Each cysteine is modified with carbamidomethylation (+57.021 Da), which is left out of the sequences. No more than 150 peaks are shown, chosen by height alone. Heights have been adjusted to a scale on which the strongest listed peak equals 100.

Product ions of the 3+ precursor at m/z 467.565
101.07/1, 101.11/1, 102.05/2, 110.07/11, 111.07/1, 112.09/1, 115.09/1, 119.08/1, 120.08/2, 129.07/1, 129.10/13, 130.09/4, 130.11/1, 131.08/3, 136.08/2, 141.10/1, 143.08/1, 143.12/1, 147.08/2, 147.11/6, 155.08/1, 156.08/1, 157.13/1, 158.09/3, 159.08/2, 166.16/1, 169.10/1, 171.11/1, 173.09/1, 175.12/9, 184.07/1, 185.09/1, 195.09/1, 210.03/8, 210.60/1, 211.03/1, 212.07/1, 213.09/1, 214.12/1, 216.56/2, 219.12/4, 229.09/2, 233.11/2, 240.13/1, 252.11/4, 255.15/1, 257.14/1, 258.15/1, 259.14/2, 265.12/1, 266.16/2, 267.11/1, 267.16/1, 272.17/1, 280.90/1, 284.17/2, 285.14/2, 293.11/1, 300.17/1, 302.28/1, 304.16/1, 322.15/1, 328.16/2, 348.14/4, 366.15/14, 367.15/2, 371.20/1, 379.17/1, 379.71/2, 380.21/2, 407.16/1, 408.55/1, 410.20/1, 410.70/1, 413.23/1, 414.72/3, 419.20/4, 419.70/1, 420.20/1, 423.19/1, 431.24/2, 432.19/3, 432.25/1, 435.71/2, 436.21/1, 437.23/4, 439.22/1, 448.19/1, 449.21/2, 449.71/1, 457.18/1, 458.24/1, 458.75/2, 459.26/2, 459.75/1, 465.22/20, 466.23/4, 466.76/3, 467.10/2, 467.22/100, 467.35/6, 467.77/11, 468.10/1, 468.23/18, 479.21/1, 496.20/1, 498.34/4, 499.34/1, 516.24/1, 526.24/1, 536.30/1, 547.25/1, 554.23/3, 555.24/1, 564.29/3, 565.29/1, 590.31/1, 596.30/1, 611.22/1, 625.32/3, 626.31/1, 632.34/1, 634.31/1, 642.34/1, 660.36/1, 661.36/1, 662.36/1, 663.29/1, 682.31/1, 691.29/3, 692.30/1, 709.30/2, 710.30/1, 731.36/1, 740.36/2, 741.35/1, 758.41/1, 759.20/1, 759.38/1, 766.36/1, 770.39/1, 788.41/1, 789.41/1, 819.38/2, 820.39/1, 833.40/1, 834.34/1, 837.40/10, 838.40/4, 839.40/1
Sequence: HNNVVPN[+0.9840]GHFHK
Probability: 99%
Runners-up: -
Modified residues: deamidation on N7 | Elemental formula: C62H89N21O17 | Backbone bonds with an ion: 10 of 11 | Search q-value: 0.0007 | From protein: 60S ribosomal protein L13 (Esi_0084_0036, D7G7K6) | Position in protein: 4-15 | Taxon: Ectocarpus siliculosus | Residues the ladder does not order: H1-N2
Labelled peaks: imm K (101.11), imm H (110.07), imm H isotope (111.07), imm F (120.08), y1-H2O (129.10), y1-NH3 (130.09), y1-H2O isotope (130.11), y1 (147.11), b4^2+ (233.11), b2 (252.11), y2-H2O (266.16), y2-H2O isotope (267.16), y2 (284.17), internal NNV (328.16), b3-H2O (348.14), b3 (366.15), b3 isotope (367.15), internal PN[+0.9840]GH (407.16), y3-H2O (413.23), y7^2+ (419.20), y7^2+ isotope (419.70), y7^2+ 2nd isotope (420.20), y3 (431.24), a4 (437.23), b4-NH3 (448.19), b4 (465.22), b4 isotope (466.23), a5 (536.30), internal PN[+0.9840]GHF (554.23), internal PN[+0.9840]GHF isotope (555.24), b5 (564.29), y5 (625.32), internal PN[+0.9840]GHFH (691.29), internal PN[+0.9840]GHFH isotope (692.30), y6 (740.36), b8 (833.40), y7 (837.40), y7 isotope (838.40), y7 2nd isotope (839.40)

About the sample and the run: Sampled organism(s): Ectocarpus siliculosus. Sample details: strain: Ec32; material: histones from isolated nuclei; extract: acid-extracted histones, SDS-PAGE gel band, protease digest. Protein digestion was performed with trypsin. Instrument used: Q Exactive HF-X. Fragmentation used: HCD.